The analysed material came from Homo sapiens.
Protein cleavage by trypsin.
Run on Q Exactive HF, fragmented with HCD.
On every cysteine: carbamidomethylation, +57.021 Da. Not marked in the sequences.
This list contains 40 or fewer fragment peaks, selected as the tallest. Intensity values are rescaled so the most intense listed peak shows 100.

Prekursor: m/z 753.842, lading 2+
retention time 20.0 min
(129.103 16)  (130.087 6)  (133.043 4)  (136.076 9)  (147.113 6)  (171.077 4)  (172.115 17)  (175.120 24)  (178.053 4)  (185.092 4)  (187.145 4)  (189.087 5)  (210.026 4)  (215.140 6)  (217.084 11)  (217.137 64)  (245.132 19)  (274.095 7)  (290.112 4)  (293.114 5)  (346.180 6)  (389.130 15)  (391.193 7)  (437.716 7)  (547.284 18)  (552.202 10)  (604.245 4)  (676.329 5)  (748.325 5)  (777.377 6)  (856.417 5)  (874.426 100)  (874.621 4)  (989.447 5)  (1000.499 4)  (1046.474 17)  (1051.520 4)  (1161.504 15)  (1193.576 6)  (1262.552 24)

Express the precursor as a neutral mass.
With 1.00728 as the proton mass, (m/z − 1.00728) × 2 = 1505.669 Da.

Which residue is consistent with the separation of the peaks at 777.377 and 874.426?
The step is 97.049; proline (P) has residue mass 97.053 and matches it.

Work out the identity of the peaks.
[(874.426, "y8"), (217.137, "a2"), (1262.552, "y12"), (175.120, "y1"), (245.132, "b2"), (547.284, "y5"), (1046.474, "y10"), (1161.504, "y11"), (389.130, "internal TDGD"), (217.084, "internal TD"), (437.716, "y8^2"), (391.193, "y3"), (346.180, "b3"), (215.140, "internal LT"), (777.377, "y7"), (676.329, "y6"), (189.087, "internal TD-28"), (856.417, "y8-18"), (989.447, "y9"), (187.145, "internal LT-28")]

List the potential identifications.
MLTDGDPTEGVTDR
Match probability: 99%